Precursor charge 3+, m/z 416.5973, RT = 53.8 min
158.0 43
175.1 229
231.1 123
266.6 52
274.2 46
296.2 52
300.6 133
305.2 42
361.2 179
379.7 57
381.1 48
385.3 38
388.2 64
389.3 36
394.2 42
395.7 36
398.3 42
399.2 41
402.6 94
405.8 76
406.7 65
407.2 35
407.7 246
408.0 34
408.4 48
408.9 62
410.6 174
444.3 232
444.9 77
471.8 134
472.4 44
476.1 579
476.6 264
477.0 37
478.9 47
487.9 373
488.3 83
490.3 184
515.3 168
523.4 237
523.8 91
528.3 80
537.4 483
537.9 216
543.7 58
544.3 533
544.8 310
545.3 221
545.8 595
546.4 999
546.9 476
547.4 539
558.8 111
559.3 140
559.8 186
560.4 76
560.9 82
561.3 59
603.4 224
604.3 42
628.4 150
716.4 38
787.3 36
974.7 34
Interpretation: [TMTpro]-RAILESVR (0.80); alternatively [TMTpro]-RALLESVR (0.20)
The sequence fits with Ile and with Leu.
Labelled peaks (first sequence):
m/z 537.4: b7^2+
m/z 487.9: b6^2+
m/z 444.3: b5^2+
m/z 175.1: y1
m/z 603.4: y5
m/z 490.3: y4
m/z 361.2: y3
m/z 410.6: parent-H2O^3+
m/z 515.3: b2-NH3
m/z 628.4: b3-NH3
m/z 231.1: b1^2+
m/z 528.3: b7-H2O^2+
m/z 379.7: b4^2+
m/z 274.2: y2
m/z 604.3: y5 iso1
m/z 394.2: y7^2+
m/z 716.4: y6
m/z 974.7: b6

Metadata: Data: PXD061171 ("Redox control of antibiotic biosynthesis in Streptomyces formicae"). In terms of species, the sample is from Streptomyces formicae. The sample: material: whole-cell biomass; medium: SFM agar; time: 5 days growth. Digestion: trypsin. The spectra come from Orbitrap Eclipse, and fragmentation was by CID. Fragment masses are of low resolution, good to about 0.5 m/z.